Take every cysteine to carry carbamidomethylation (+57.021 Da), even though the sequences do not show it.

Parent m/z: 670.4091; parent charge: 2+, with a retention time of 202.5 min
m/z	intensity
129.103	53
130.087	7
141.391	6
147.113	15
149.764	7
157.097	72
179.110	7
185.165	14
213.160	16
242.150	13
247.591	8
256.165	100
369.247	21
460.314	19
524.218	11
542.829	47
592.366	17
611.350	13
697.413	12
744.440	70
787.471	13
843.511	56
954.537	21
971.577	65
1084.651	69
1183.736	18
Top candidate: [Carbamyl]-IVLQVFHSLLK
Reliability: secure, 99%
Elemental formula: C64H106N16O15
Matched intensity: 88%
Protein match: Transformation/transcription domain-associated protein (TRRAP, Q9Y4A5)
Location: 1900-1910
Organism: Homo sapiens
Identified fragments:
129.103 → a1+
130.087 → y1-NH3+
147.113 → y1+
157.097 → b1+
185.165 → internal-VL-CO
213.160 → internal-VL
242.150 → internal-LQ
256.165 → b2+
369.247 → b3+
460.314 → y4+
542.829 → y9++
592.366 → y10++
744.440 → y6+
843.511 → y7+
954.537 → y8-NH3+
971.577 → y8+
1084.651 → y9+

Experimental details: Sampled organism(s): Homo sapiens. Sample details: run type: fraction series; strain: HEK293; material: cells; dose: 250 µg peptide; fraction: 05. Digestion: trypsin. Fragmented by HCD.